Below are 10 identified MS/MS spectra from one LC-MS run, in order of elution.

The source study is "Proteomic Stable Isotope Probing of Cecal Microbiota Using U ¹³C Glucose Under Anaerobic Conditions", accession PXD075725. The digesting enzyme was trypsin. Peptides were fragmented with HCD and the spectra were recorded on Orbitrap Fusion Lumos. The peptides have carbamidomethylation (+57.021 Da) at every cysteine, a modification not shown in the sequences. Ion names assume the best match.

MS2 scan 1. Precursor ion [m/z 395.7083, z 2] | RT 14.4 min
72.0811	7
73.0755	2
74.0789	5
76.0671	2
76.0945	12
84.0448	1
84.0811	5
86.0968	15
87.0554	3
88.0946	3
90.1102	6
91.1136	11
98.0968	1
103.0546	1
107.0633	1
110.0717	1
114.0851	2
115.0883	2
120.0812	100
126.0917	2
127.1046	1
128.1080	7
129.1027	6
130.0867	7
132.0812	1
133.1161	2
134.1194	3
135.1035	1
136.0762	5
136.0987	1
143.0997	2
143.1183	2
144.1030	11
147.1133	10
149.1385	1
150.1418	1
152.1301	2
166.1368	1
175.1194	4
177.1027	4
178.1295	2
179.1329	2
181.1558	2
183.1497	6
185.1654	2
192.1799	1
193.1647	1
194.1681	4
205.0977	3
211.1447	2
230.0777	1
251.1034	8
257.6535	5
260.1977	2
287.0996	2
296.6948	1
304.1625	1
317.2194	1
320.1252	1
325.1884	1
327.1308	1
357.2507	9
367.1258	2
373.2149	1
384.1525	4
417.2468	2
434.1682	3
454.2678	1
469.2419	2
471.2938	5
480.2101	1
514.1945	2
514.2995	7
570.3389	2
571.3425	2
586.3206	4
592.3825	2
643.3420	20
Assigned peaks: 147.1133 [y1 +K], 260.1977 [y2 +I], 357.2507 [y3 +P], 471.2938 [y4 +N], 586.3206 [y5 +D], 643.3420 [y6 +G], 205.0977 [b2 +FG], 320.1252 [b3 +D], 434.1682 [b4 +N], 129.1027 [y1-18], 130.0867 [y1-17], 454.2678 [y4-17], 514.1945 [b5-17], 177.1027 [a2], 183.1497 [internal PI-28], 211.1447 [internal PI], 230.0777 [internal DN], 287.0996 [internal GDN], 325.1884 [internal NPI], 327.1308 [internal DNP], 384.1525 [internal GDNP], 84.0811 [immonium K-17], 86.0968 [immonium L/I], 87.0554 [immonium N], 120.0812 [immonium F]
Assignment: FGDNPIK [0.99]

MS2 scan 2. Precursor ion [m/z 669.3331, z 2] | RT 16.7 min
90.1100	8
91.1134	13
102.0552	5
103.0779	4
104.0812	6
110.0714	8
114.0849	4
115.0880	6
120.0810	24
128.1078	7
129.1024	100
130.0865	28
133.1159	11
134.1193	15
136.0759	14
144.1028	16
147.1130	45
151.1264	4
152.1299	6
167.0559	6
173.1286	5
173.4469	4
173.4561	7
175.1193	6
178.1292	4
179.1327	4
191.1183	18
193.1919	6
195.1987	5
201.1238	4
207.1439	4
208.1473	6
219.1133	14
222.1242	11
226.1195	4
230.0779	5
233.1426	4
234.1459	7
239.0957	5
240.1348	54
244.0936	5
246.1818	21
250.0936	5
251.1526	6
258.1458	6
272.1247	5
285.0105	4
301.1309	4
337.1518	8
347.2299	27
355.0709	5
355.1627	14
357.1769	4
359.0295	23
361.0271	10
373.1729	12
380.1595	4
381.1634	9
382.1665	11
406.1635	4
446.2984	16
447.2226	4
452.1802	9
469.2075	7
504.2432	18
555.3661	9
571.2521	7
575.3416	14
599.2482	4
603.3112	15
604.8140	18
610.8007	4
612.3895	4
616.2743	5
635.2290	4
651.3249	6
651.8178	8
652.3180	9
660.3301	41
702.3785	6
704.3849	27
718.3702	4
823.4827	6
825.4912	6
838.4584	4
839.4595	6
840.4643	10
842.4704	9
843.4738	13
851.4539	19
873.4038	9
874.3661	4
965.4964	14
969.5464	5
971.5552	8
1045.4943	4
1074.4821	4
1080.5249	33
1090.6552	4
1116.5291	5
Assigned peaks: 147.1130 [y1 +K], 246.1818 [y2 +V], 347.2299 [y3 +T], 446.2984 [y4 +V], 575.3416 [y5 +E], 704.3849 [y6 +E], 851.4539 [y7 +F], 965.4964 [y8 +N], 1080.5249 [y9 +D], 604.8140 [y10^2+ +K], 258.1458 [b2 +EK], 373.1729 [b3 +D], 382.1665 [b6^2+ +NFE], 129.1024 [y1-18], 130.0865 [y1-17], 240.1348 [b2-18], 355.1627 [b3-18], 469.2075 [b4-18], 616.2743 [b5-18], 874.3661 [b7-18], 1074.4821 [b9-18], 102.0552 [a1], 660.3301 [parent-18^2+], 173.1286 [internal VT-28], 201.1238 [internal VT], 230.0779 [internal DN], 406.1635 [internal FEE], 120.0810 [immonium F]
Assignment: EKDNFEEVTVK [0.99]

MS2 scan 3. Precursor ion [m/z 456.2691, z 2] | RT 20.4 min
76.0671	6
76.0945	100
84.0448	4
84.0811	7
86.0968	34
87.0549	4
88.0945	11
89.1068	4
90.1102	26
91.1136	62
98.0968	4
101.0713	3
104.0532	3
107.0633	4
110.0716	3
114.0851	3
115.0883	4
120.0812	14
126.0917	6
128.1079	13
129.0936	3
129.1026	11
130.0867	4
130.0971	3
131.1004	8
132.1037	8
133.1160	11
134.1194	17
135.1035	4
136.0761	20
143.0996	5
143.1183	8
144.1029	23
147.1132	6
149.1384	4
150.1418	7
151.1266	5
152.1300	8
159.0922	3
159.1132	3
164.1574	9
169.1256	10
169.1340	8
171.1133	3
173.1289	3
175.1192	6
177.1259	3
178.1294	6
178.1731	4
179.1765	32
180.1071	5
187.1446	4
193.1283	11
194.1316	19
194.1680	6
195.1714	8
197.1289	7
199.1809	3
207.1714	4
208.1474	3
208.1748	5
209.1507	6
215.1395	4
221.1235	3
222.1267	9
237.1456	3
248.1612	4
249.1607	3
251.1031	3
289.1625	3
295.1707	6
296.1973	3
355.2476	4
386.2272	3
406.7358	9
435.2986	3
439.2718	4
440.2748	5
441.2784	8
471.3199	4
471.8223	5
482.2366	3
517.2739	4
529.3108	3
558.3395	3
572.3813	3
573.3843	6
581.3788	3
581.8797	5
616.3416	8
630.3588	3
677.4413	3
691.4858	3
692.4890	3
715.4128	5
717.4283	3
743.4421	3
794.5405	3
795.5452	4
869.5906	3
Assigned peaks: 175.1192 [y1 +R], 289.1625 [y3 +GG], 517.2739 [y5 +LD], 616.3416 [y6 +V], 715.4128 [y7 +V], 406.7358 [y8^2+ +P], 197.1289 [b2 +VP], 296.1973 [b3 +V], 169.1340 [a2], 86.0968 [immonium L/I]
Assignment: VPVVLDGGR [0.90]

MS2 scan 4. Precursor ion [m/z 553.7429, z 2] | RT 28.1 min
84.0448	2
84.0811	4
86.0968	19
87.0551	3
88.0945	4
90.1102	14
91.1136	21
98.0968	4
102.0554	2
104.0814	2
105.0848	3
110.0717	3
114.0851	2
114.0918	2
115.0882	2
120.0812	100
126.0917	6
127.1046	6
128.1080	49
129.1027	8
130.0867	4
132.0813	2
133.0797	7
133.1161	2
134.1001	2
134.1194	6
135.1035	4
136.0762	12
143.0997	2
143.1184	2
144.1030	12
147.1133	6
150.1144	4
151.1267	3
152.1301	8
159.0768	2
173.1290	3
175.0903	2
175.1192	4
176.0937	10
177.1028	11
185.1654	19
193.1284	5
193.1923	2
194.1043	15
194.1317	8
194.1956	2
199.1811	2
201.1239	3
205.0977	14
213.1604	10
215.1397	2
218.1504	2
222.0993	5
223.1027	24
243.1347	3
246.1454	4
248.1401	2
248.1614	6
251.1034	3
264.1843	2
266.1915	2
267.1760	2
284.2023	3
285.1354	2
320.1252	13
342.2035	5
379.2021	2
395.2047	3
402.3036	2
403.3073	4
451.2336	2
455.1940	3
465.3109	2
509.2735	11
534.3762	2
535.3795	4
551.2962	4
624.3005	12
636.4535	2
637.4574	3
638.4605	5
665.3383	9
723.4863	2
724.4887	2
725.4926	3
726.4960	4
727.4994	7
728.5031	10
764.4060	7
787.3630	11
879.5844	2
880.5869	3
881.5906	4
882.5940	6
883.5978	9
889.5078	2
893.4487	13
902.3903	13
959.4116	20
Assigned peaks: 147.1133 [y1 +K], 248.1614 [y2 +T], 509.2735 [y5 +GGF], 624.3005 [y6 +D], 787.3630 [y7 +Y], 902.3903 [y8 +D], 959.4116 [y9 +G], 205.0977 [b2 +FG], 320.1252 [b3 +D], 129.1027 [y1-18], 130.0867 [y1-17], 177.1028 [a2], 84.0811 [immonium K-17], 120.0812 [immonium F], 136.0762 [immonium Y]
Assignment: FGDYDGGFTK [0.99]

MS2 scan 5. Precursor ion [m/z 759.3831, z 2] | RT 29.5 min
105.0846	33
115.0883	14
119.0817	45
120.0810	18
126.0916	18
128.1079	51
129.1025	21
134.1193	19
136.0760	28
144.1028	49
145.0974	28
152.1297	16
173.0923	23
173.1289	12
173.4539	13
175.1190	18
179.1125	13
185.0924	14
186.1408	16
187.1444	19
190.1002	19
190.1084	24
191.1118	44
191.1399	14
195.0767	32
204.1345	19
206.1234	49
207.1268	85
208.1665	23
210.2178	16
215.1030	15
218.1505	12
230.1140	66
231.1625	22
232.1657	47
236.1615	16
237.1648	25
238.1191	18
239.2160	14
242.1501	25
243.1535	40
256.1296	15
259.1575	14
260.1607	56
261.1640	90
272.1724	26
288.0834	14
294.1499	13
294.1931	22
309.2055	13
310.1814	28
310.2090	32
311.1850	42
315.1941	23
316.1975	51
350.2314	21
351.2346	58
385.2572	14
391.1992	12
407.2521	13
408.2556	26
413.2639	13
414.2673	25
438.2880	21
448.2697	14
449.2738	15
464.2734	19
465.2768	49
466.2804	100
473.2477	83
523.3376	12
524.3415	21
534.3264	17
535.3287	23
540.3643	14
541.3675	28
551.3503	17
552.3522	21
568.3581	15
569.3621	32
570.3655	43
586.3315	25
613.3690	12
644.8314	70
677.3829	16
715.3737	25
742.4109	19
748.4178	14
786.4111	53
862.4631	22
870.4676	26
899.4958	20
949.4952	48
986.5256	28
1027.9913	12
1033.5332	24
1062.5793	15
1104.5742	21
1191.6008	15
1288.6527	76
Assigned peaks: 175.1190 [y1 +R], 272.1724 [y2 +P], 385.2572 [y3 +L], 613.3690 [y5 +EV], 742.4109 [y6 +E], 870.4676 [y7 +Q], 1033.5332 [y8 +Y], 1104.5742 [y9 +A], 1191.6008 [y10 +S], 1288.6527 [y11 +P], 644.8314 [y11^2+], 230.1140 [b2 +TQ], 136.0760 [immonium Y]
Assignment: TQPSAYQEEVLPR [0.90]

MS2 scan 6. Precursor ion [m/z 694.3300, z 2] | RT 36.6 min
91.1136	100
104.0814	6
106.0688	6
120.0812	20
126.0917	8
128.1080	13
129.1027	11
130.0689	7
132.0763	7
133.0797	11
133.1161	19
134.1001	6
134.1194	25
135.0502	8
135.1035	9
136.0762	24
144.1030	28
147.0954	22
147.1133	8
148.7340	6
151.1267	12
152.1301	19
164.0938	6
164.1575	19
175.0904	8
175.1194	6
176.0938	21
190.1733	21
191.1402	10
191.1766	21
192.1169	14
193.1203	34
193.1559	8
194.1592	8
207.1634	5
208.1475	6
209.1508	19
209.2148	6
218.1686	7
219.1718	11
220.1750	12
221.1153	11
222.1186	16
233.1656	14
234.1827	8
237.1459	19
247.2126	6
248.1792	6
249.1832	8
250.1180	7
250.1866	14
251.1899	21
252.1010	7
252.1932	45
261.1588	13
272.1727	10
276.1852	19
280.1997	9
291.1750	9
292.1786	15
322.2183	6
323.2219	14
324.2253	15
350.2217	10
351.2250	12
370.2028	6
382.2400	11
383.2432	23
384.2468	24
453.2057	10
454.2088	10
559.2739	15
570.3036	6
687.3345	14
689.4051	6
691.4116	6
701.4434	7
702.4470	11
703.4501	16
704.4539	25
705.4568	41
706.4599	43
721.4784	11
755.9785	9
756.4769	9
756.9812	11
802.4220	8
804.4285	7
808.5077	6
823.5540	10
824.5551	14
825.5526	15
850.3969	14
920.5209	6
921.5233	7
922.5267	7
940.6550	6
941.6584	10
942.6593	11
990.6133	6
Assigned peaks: 147.1133 [y1 +K], 559.2739 [y5], 687.3345 [y7 +GA], 850.3969 [y8 +Y], 261.1588 [b2 +LF], 129.1027 [y1-18], 233.1656 [a2], 120.0812 [immonium F], 136.0762 [immonium Y]
Assignment: LFNYYGAPDAEK [0.90]

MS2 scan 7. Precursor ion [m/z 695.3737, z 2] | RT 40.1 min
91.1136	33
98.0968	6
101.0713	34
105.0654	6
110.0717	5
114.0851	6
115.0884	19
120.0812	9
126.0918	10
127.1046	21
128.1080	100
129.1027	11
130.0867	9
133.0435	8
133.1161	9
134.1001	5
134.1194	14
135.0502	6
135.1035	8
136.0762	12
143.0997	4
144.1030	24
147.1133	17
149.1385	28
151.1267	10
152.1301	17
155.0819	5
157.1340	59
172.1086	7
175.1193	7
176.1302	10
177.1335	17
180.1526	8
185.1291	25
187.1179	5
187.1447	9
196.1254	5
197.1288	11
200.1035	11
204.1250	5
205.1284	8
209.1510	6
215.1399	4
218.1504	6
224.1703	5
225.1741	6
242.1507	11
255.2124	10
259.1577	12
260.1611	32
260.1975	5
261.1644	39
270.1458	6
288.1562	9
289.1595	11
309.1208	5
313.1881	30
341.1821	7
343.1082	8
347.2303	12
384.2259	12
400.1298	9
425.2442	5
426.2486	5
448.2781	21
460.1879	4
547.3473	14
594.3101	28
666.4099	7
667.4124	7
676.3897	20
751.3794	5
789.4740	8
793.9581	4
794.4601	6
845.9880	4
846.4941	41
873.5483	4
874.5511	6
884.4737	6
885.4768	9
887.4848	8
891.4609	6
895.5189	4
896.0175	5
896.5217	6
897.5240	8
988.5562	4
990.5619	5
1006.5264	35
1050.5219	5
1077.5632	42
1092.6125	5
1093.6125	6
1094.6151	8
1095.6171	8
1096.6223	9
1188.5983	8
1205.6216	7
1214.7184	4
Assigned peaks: 147.1133 [y1 +K], 260.1975 [y2 +I], 347.2303 [y3 +S], 448.2781 [y4 +T], 547.3473 [y5 +V], 676.3897 [y6 +E], 789.4740 [y7 +L], 846.4941 [y8 +G], 1006.5264 [y9 +C], 1077.5632 [y10 +A], 1205.6216 [y11 +Q], 185.1291 [b2 +AL], 313.1881 [b3 +Q], 384.2259 [b4 +A], 129.1027 [y1-18], 130.0867 [y1-17], 1188.5983 [y11-17], 594.3101 [y11-18^2+], 157.1340 [a2], 270.1458 [internal VTS-18], 288.1562 [internal VTS], 460.1879 [internal CGLE], 101.0713 [immonium Q], 133.0435 [immonium C(cam)]
Assignment: ALQACGLEVTSIK [0.99]

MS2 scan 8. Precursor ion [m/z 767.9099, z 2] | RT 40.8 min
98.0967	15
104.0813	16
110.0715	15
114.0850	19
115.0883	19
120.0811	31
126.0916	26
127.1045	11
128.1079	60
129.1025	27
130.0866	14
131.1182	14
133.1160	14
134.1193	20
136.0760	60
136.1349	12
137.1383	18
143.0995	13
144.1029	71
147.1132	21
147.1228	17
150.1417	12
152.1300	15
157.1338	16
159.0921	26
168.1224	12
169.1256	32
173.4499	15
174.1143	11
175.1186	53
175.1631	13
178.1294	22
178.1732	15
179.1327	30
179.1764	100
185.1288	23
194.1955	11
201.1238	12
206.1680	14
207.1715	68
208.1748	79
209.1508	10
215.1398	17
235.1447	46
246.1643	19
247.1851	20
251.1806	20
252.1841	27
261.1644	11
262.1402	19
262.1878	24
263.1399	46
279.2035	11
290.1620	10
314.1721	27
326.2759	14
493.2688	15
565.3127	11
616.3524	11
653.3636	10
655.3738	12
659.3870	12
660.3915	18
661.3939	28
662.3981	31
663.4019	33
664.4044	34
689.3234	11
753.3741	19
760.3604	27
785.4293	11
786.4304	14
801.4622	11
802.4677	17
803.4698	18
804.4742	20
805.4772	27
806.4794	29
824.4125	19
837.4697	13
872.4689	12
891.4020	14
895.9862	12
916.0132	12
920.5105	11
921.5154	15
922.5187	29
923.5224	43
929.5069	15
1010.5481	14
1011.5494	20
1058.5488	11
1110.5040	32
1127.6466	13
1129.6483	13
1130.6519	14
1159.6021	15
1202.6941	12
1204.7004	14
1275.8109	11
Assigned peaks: 147.1132 [y1 +K], 262.1402 [y2 +D], 929.5069 [y9], 1058.5488 [y10 +E], 1159.6021 [y11 +T], 263.1399 [b2 +VY], 129.1025 [y1-18], 130.0866 [y1-17], 235.1447 [a2], 136.0760 [immonium Y]
Assignment: VYLTEGNGNIVIDK [0.90]

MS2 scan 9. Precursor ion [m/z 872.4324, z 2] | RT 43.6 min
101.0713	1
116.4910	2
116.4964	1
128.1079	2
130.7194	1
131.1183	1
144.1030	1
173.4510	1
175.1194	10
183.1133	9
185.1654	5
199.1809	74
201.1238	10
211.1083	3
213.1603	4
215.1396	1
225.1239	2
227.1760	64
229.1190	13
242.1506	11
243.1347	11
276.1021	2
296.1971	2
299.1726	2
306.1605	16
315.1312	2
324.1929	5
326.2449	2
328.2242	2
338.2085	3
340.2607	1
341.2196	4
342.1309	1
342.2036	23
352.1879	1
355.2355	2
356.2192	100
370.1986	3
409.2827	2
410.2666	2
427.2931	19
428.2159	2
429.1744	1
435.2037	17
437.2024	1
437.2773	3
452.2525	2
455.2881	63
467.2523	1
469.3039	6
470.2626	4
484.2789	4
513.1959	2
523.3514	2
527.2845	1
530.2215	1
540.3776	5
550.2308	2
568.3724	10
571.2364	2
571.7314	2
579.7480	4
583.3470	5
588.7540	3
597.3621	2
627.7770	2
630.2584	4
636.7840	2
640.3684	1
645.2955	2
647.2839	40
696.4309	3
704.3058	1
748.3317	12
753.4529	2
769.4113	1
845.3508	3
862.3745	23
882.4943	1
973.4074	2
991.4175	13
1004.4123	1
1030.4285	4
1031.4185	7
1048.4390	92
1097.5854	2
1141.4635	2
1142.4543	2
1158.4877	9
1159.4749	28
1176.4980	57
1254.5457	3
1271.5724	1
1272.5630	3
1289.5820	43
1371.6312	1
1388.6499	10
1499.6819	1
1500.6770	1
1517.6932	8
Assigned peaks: 175.1194 [y1 +R], 306.1605 [y2 +M], 435.2037 [y3 +E], 550.2308 [y4 +D], 647.2839 [y5 +P], 748.3317 [y6 +T], 862.3745 [y7 +N], 991.4175 [y8 +E], 1048.4390 [y9 +G], 1176.4980 [y10 +Q], 588.7540 [y10^2+], 1289.5820 [y11 +I], 645.2955 [y11^2+], 1388.6499 [y12 +V], 1517.6932 [y13 +E], 227.1760 [b2 +LI], 356.2192 [b3 +E], 455.2881 [b4 +V], 568.3724 [b5 +I], 696.4309 [b6 +Q], 753.4529 [b7 +G], 882.4943 [b8 +E], 1097.5854 [b10 +NT], 630.2584 [y5-17], 845.3508 [y7-17], 973.4074 [y8-18], 1030.4285 [y9-18], 1031.4185 [y9-17], 1158.4877 [y10-18], 1159.4749 [y10-17], 579.7480 [y10-18^2+], 1271.5724 [y11-18], 1272.5630 [y11-17], 636.7840 [y11-17^2+], 1371.6312 [y12-17], 1499.6819 [y13-18], 1500.6770 [y13-17], 338.2085 [b3-18], 437.2773 [b4-18], 199.1809 [a2], 328.2242 [a3], 427.2931 [a4], 540.3776 [a5], 185.1654 [internal VI-28], 201.1238 [internal EV-28], 211.1083 [internal EV-18], 213.1603 [internal VI], 215.1396 [internal IE-28], 225.1239 [internal IE-18], 229.1190 [internal EV], 242.1506 [internal IQ], 243.1347 [internal IE], 299.1726 [internal IQG], 315.1312 [internal QGE], 324.1929 [internal IEV-18], 341.2196 [internal VIQ], 342.1309 [internal PDE], 342.2036 [internal IEV], 428.2159 [internal IQGE], 429.1744 [internal QGEN], 470.2626 [internal EVIQ], 101.0713 [immonium Q]
Assignment: LIEVIQGENTPDEMR [0.99]

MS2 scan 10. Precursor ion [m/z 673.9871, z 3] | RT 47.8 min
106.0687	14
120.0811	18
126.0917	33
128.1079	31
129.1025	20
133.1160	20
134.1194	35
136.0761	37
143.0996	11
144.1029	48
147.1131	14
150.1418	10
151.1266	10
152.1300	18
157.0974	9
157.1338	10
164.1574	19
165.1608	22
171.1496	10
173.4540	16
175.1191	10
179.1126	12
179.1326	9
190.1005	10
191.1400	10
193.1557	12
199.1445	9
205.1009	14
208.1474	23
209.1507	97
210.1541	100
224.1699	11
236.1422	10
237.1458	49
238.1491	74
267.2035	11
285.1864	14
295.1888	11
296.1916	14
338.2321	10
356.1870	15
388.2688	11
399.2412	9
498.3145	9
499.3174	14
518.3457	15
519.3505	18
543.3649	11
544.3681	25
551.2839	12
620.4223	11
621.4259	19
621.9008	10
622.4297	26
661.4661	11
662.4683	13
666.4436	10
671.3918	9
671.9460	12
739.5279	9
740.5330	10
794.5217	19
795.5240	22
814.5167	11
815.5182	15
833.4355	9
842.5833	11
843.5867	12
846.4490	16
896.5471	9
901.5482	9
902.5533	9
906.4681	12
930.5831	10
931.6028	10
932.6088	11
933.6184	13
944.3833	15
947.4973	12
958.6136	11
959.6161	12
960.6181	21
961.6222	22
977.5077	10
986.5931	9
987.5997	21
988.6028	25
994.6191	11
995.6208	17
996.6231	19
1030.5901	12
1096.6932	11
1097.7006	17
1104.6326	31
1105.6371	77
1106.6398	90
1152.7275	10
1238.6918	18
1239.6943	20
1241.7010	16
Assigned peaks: 147.1131 [y1 +K], 551.2839 [y5], 906.4681 [y9], 977.5077 [y10 +A], 944.3833 [b8], 129.1025 [y1-18], 120.0811 [immonium F], 136.0761 [immonium Y]
Assignment: KYGMEGDYVAGANIAGFEK [0.90]